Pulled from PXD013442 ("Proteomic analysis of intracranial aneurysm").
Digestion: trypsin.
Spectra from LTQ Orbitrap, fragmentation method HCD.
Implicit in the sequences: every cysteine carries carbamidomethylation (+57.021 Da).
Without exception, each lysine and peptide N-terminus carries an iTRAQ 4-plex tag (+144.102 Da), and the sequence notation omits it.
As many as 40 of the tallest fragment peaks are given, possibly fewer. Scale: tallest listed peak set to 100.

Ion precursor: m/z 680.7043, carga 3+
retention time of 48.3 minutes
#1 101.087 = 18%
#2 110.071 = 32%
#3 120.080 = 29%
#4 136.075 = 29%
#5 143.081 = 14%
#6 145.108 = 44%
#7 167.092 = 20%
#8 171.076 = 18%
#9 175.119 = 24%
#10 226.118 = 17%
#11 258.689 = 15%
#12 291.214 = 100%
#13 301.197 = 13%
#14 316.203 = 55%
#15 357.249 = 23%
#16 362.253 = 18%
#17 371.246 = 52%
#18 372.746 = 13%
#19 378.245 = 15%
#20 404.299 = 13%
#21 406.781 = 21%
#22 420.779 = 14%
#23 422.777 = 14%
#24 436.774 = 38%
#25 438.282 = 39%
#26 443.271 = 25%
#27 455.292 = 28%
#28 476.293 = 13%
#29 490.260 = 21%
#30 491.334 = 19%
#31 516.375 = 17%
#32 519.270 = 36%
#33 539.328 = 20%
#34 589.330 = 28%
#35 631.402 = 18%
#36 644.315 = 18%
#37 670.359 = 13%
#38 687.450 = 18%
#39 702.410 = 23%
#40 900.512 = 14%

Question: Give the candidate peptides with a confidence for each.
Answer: VKDLQYSTDYTFK
Confidence: 99%

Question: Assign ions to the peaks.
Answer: 291.21 -> y1 | 438.28 -> y2 | 539.33 -> y3 | 516.38 -> b2 | 258.69 -> b2^2 | 631.40 -> b3 | 316.20 -> b3^2 | 372.75 -> b4^2 | 436.77 -> b5^2 | 120.08 -> imm(F) | 136.08 -> imm(Y) | 145.11 -> intact tag

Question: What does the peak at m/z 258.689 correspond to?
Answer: What appears at m/z 258.689 is b2^2, namely the first 2 residues (VK), charge 2+.